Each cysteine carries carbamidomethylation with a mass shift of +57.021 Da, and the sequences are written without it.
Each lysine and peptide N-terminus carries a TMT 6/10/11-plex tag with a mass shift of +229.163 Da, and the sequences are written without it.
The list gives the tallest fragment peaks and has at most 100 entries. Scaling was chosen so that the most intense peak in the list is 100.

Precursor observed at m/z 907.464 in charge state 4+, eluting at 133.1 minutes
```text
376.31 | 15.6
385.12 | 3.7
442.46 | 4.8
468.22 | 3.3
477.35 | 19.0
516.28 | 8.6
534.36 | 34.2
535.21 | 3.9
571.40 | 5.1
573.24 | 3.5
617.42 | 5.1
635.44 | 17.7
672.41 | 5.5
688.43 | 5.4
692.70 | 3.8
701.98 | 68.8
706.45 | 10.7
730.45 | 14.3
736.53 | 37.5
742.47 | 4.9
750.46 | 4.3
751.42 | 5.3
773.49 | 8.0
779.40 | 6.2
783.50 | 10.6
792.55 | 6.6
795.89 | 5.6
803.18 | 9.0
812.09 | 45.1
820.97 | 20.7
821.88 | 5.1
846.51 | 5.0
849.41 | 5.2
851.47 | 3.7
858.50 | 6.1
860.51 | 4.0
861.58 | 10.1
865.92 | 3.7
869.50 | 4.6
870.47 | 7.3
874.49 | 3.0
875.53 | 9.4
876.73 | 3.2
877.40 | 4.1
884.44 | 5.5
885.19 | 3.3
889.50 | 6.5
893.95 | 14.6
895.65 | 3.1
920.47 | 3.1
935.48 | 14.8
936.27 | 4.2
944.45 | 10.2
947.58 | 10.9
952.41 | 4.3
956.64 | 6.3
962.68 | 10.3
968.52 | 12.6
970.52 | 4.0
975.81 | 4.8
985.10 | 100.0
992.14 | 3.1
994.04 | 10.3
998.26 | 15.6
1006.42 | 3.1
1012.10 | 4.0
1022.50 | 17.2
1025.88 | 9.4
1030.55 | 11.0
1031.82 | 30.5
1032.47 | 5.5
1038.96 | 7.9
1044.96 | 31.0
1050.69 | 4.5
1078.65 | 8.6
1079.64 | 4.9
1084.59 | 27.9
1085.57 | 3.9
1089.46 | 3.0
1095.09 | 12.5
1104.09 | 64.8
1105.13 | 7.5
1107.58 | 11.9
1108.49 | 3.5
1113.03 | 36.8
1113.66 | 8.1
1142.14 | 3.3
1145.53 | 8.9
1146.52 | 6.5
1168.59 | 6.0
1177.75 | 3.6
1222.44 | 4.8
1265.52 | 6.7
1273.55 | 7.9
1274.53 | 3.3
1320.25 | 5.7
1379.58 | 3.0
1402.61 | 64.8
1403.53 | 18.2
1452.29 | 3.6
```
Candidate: VIETTEQDQEPSEATVGNGEVTLTYATGTK (firm)
PTMs: only the fixed ones
Molecular formula: C149[13C]8H254N36[15N]2O59
Monoisotopic mass: 3625.8252 Da
Explained intensity: 56%
Backbone bonds with an ion: 20 of 29
Measured neutral mass: 3625.827 Da
Order taken from the database: V1-I2, E6-Q7, P11-E13, N18-L23
Interpreted peaks: 376.31 = y1, 442.46 = b2, 477.35 = y2, 516.28 = y3-H2O or b7++, 534.36 = y3, 535.21 = y3 13C, 571.40 = b3, 617.42 = y4-H2O, 635.44 = y4, 672.41 = b4, 688.43 = y5-H2O, 701.98 = b10++, 706.45 = y5, 773.49 = b5, 820.97 = y14++, 851.47 = y6-H2O, 861.58 = y15-H2O++, 869.50 = y6, 870.47 = y15++, 893.95 = b14++, 935.48 = b15-H2O++, 944.45 = b15++, 947.58 = y17-H2O++, 956.64 = y17++, 970.52 = y7, 985.10 = b16-H2O++, 994.04 = b16++, 1022.50 = b17++, 1030.55 = b7, 1104.09 = y20-H2O++, 1113.03 = y20++, 1145.53 = b8, 1146.52 = b8 13C, 1177.75 = y21++, 1402.61 = b10, 1403.53 = b10 13C

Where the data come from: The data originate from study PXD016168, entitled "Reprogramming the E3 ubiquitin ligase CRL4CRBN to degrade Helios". Species: Homo sapiens. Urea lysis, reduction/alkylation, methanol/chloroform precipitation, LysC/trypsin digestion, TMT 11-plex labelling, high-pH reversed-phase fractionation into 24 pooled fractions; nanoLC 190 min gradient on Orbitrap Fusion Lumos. Sample details: run type: fraction series; strain: Jurkat; material: cells; health: T-cell acute lymphoblastic leukemia cell line; time: 4 hours; tmt channels: vehicle (DMSO) x3, ALV1 1 µM, ALV2 1 µM; fraction: 1. Proteolysis: trypsin. Tandem mass spectra were obtained on Orbitrap Fusion Lumos by means of CID fragmentation. Fragment tolerance: 0.5 m/z.